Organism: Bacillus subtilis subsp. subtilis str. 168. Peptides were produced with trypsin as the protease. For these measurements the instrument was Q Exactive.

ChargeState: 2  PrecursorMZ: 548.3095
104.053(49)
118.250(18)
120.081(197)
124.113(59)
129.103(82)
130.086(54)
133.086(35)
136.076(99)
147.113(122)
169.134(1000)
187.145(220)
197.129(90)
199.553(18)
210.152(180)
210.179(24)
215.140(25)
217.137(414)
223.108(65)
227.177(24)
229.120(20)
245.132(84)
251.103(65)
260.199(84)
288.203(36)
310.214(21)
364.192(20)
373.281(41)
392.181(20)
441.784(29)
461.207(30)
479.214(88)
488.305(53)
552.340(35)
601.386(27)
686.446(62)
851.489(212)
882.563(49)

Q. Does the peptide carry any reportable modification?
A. None.

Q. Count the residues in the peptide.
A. It contains 9 residues.

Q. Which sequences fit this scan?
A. LMSYIDILK
Confidence in the match: 99%
Next best: none found

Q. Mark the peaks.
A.
147.113 y1+
260.199 y2+
373.281 y3+
488.305 y4+
601.386 y5+
851.489 y7+
245.132 b2+
129.103 y1-H2O+
130.086 y1-NH3+
217.137 a2+
392.181 int YID
479.214 int SYID
104.053 M immonium
136.076 Y immonium